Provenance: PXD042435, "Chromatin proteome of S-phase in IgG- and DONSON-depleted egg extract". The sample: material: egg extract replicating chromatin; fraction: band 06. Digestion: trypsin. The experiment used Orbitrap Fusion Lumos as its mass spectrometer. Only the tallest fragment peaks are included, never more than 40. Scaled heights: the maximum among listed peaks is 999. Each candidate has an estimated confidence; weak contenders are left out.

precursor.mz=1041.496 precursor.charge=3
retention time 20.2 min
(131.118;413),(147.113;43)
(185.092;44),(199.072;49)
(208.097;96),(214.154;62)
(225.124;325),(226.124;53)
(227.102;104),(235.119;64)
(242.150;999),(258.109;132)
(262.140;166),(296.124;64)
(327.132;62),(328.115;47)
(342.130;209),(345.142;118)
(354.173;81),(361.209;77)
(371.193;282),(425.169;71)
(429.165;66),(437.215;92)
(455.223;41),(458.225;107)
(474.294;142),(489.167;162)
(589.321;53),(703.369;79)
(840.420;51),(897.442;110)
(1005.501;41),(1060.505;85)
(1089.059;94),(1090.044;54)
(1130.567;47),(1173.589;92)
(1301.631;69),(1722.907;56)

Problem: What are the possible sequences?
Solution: LQESPEDM[+15.9949]PAGQTPHTTILYGHNDLVDK (confidence 99%)

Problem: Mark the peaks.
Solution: 147.113 is y1, 262.140 is y2, 361.209 is y3, 474.294 is y4, 589.321 is y5, 703.369 is y6, 840.420 is y7, 897.442 is y8, 1060.505 is y9, 1173.589 is y10, 1722.907 is y15, 1089.059 is y20^2, 242.150 is b2, 371.193 is b3, 458.225 is b4, 225.124 is b2-NH3, 354.173 is b3-NH3, 214.154 is a2, 185.092 is SP internal, 227.102 is PE internal, 235.119 is PH internal, 258.109 is QE internal, 327.132 is QES-H2O internal, 342.130 is PED internal, 345.142 is QES internal, 429.165 is SPED internal, 437.215 is TPHT internal, 455.223 is PAGQT internal, 489.167 is PEDM[+15.9949] internal